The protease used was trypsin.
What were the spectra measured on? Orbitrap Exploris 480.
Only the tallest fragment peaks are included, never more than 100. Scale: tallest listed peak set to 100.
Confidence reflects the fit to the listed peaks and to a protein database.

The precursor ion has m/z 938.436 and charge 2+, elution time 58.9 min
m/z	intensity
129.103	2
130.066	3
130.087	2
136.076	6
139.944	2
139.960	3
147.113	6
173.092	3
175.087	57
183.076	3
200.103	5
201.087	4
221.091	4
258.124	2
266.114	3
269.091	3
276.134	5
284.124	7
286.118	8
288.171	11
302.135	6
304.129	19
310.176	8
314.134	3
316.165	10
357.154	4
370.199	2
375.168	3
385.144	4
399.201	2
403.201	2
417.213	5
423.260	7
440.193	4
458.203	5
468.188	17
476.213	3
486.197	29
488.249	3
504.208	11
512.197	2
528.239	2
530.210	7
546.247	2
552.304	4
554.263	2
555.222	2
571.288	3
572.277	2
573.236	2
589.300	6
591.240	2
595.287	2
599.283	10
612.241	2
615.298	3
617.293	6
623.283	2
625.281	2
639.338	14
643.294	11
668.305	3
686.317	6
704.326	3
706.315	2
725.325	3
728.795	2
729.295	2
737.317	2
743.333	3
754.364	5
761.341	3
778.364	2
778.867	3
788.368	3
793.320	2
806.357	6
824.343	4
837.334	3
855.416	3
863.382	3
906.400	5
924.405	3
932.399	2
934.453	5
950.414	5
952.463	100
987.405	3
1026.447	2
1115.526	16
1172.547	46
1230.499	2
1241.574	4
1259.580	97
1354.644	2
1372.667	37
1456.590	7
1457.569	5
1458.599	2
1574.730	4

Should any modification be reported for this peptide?
Yes. On the peptide: oxidation on W4.

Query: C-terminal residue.
Residue: lysine (K).

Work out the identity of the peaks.
y1 147.113
y2 310.176
y3 423.260
y4 552.304
y5 639.338
y6 754.364
y7 855.416
y8 952.463
y9 1115.526
y10 1172.547
y11 1259.580
y12 1372.667
y13 1574.730
b2 201.087
b3 302.135
b4 504.208
b5 617.293
b6 704.326
b7 761.341
b8 924.405
y1-H2O 129.103
y1-NH3 130.087
y8-H2O 934.453
y11-H2O 1241.574
y12-H2O 1354.644
y13-H2O 2+ 778.867
b2-H2O 183.076
b3-H2O 284.124
b4-H2O 486.197
b5-H2O 599.283
b6-H2O 686.317
b7-H2O 743.333
b8-H2O 906.400
a2 173.092
a4 476.213
a5 589.300
GY internal 221.091
TW[+15.9949]-CO internal 276.134
TW[+15.9949]-H2O internal 286.118
W[+15.9949]L-CO internal 288.171
TW[+15.9949] internal 304.129
PTD internal 314.134
W[+15.9949]L internal 316.165
ATW[+15.9949]-H2O internal 357.154
ATW[+15.9949] internal 375.168
TW[+15.9949]L-H2O internal 399.201
W[+15.9949]LS internal 403.201
TW[+15.9949]L internal 417.213
ATW[+15.9949]L internal 488.249
PTDSE internal 530.210
PTDSEL internal 643.294
imm Y 136.076

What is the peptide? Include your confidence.
EATW[+15.9949]LSGYPTDSELYK (confidence 90%)